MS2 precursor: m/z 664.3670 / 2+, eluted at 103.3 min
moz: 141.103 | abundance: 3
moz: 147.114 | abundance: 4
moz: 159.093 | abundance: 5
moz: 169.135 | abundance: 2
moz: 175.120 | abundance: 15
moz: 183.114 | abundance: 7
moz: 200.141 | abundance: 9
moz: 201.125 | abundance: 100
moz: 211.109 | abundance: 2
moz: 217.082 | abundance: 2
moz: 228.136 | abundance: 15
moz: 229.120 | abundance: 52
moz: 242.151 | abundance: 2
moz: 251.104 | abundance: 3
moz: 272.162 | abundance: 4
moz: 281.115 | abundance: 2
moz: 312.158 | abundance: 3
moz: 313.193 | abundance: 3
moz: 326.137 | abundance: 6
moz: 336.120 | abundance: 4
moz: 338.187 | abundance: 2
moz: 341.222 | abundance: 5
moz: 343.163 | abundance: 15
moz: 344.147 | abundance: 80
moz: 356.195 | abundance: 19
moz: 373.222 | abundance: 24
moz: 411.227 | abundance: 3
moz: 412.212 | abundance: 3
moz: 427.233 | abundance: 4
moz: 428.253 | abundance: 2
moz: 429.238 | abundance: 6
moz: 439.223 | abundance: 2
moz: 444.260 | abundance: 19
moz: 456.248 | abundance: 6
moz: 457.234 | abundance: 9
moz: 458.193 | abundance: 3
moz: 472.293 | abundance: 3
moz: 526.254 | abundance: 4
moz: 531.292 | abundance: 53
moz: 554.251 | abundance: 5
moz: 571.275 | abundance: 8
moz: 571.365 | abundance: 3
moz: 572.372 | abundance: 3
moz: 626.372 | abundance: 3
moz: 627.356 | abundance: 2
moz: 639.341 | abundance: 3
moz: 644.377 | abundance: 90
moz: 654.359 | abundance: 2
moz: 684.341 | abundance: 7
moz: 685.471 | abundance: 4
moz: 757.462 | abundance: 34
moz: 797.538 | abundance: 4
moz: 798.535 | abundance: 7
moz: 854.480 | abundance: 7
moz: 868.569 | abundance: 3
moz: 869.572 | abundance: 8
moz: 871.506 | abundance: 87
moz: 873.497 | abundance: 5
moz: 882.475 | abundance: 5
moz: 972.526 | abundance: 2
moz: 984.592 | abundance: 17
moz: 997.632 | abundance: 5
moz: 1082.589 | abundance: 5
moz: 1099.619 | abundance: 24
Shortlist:
1. DLDINILSAPTR - 99%
Modifications: none; Elemental formula: C57H98N16O20; Precursor error: +3.9 ppm; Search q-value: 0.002; Measured neutral mass: 1326.719 Da; Peptide ends: one end was not made by the enzyme; Residues the ladder does not order: D1-L2, P10-T11
Peak labels:
moz: 141.103 | abundance: 3 | ann: ?
moz: 147.114 | abundance: 4 | ann: ?
moz: 159.093 | abundance: 5 | ann: ?
moz: 169.135 | abundance: 2 | ann: ?
moz: 175.120 | abundance: 15 | ann: y1
moz: 183.114 | abundance: 7 | ann: ?
moz: 200.141 | abundance: 9 | ann: int(IN-CO)
moz: 201.125 | abundance: 100 | ann: a2
moz: 211.109 | abundance: 2 | ann: b2-H2O
moz: 217.082 | abundance: 2 | ann: ?
moz: 228.136 | abundance: 15 | ann: int(IN)
moz: 229.120 | abundance: 52 | ann: b2
moz: 242.151 | abundance: 2 | ann: ?
moz: 251.104 | abundance: 3 | ann: ?
moz: 272.162 | abundance: 4 | ann: int(LSA)
moz: 281.115 | abundance: 2 | ann: ?
moz: 312.158 | abundance: 3 | ann: ?
moz: 313.193 | abundance: 3 | ann: ?
moz: 326.137 | abundance: 6 | ann: b3-H2O
moz: 336.120 | abundance: 4 | ann: ?
moz: 338.187 | abundance: 2 | ann: ?
moz: 341.222 | abundance: 5 | ann: int(INI)
moz: 343.163 | abundance: 15 | ann: int(DIN)
moz: 344.147 | abundance: 80 | ann: b3
moz: 356.195 | abundance: 19 | ann: y3-NH3
moz: 373.222 | abundance: 24 | ann: y3
moz: 411.227 | abundance: 3 | ann: ?
moz: 412.212 | abundance: 3 | ann: ?
moz: 427.233 | abundance: 4 | ann: y4-NH3
moz: 428.253 | abundance: 2 | ann: int(NILS)
moz: 429.238 | abundance: 6 | ann: a4
moz: 439.223 | abundance: 2 | ann: b4-H2O
moz: 444.260 | abundance: 19 | ann: y4
moz: 456.248 | abundance: 6 | ann: int(LDIN)
moz: 457.234 | abundance: 9 | ann: b4
moz: 458.193 | abundance: 3 | ann: ?
moz: 472.293 | abundance: 3 | ann: ?
moz: 526.254 | abundance: 4 | ann: ?
moz: 531.292 | abundance: 53 | ann: y5
moz: 554.251 | abundance: 5 | ann: b5-NH3
moz: 571.275 | abundance: 8 | ann: b5
moz: 571.365 | abundance: 3 | ann: ?
moz: 572.372 | abundance: 3 | ann: ?
moz: 626.372 | abundance: 3 | ann: y6-H2O
moz: 627.356 | abundance: 2 | ann: y6-NH3
moz: 639.341 | abundance: 3 | ann: ?
moz: 644.377 | abundance: 90 | ann: y6
moz: 654.359 | abundance: 2 | ann: ?
moz: 684.341 | abundance: 7 | ann: ?
moz: 685.471 | abundance: 4 | ann: ?
moz: 757.462 | abundance: 34 | ann: y7
moz: 797.538 | abundance: 4 | ann: ?
moz: 798.535 | abundance: 7 | ann: ?
moz: 854.480 | abundance: 7 | ann: y8-NH3
moz: 868.569 | abundance: 3 | ann: ?
moz: 869.572 | abundance: 8 | ann: ?
moz: 871.506 | abundance: 87 | ann: y8
moz: 873.497 | abundance: 5 | ann: ?
moz: 882.475 | abundance: 5 | ann: ?
moz: 972.526 | abundance: 2 | ann: ?
moz: 984.592 | abundance: 17 | ann: y9
moz: 997.632 | abundance: 5 | ann: ?
moz: 1082.589 | abundance: 5 | ann: y10-NH3
moz: 1099.619 | abundance: 24 | ann: y10

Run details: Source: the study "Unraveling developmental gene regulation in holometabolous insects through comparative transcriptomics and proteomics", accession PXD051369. Organism(s): Bombyx mori. The sample: material: whole animal; time: egg, freshly laid (white); stage: egg. enzyme=trypsin. Note that the data were acquired on Orbitrap Exploris 480 with HCD fragmentation.